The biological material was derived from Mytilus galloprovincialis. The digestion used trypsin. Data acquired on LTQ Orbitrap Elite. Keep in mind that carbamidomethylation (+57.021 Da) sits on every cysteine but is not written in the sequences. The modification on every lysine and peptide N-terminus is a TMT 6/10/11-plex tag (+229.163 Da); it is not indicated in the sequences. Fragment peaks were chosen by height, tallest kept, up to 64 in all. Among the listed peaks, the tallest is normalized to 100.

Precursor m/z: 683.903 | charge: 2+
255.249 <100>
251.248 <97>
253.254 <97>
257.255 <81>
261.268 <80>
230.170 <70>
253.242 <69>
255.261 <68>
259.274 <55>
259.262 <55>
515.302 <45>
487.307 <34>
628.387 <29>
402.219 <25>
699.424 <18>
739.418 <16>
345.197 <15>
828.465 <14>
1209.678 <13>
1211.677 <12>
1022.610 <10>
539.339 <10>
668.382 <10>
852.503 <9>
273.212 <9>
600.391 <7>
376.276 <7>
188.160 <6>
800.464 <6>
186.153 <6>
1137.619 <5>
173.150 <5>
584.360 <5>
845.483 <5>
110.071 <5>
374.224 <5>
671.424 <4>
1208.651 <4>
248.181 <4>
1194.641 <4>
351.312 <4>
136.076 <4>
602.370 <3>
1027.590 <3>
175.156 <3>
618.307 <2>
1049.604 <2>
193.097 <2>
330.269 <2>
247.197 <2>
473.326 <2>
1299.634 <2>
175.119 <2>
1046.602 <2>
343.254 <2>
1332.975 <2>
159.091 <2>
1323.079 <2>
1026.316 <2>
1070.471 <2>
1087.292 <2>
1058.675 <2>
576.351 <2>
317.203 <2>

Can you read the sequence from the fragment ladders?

Precursor m/z = 683.903, charge = 2+, neutral mass = 1365.791 Da.

y series, C-terminal end first, starting from the mass of water plus a proton (19.018):
y2 539.339: +520.321 = a gap, perhaps K(+229.16) + Y
y3 668.382: +129.043 = E
y4 739.418: +71.036 = A
y5 852.503: +113.085 = L/I
y7 1022.610: +170.107 = a gap, perhaps A + V, or G + L/I
Beyond the last y ion, up to the whole peptide (MH+): 344.19 = D with the terminal +229.16

b ladder, starting at 1.007 for a proton, read from the N-terminus:
b1 345.197: +344.190 = D with the terminal +229.16
b2 402.219: +57.022 = G
b3 515.302: +113.083 = L/I
b4 628.387: +113.085 = L/I
b5 699.424: +71.037 = A
b6 828.465: +129.041 = E
From the last b ion to the whole peptide (MH+ - H2O): 520.32 = a gap, perhaps K(+229.16) + Y

So far the sequence reads DGLLAE[520.321], with masses in place of the unread parts. Each L may be isoleucine.

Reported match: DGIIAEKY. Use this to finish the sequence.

K[TMT6plex]Y accounts for the 520.321 gap (calc. 520.321).
The peptide's calculated mass is 1365.791 Da.

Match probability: 99%
Matched peaks:
136.076,imm(Y)
230.170,intact tag
317.203,a1
345.197,b1
374.224,a2
402.219,b2
487.307,a3
515.302,b3
539.339,y2
584.360,b7-H2O^2
600.391,a4
628.387,b4
668.382,y3
699.424,b5
739.418,y4
828.465,b6
852.503,y5
1022.610,y7